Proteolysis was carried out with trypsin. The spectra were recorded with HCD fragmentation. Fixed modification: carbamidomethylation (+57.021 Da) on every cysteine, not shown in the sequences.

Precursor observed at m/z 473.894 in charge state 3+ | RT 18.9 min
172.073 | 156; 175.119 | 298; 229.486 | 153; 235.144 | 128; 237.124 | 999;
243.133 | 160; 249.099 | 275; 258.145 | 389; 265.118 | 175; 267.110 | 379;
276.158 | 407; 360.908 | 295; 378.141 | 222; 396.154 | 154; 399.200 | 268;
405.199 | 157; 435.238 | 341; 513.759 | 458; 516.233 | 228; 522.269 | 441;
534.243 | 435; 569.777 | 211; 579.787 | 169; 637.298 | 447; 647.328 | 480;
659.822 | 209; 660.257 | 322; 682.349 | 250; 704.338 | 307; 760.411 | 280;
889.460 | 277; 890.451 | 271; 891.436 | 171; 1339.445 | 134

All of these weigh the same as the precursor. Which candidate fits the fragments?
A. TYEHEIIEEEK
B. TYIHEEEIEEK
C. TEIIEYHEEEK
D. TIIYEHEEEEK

TYEHEIIEEEK (A). Matching the b and y ions to the spectrum gives 10 for A, 5 for B, 4 for C and 4 for D.

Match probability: 0.99
Peak identities: 237.124 a2, 243.133 int. EI, 249.099 int. EH-H2O, 258.145 y2-H2O, 265.118 b2, 267.110 int. EH, 276.158 y2, 378.141 int. EHE-H2O, 396.154 int. EHE, 405.199 y3, 513.759 y8 2+, 516.233 y4-H2O, 534.243 y4, 569.777 y9-NH3 2+, 647.328 y5, 659.822 y10 2+, 660.257 b5, 760.411 y6, 889.460 y7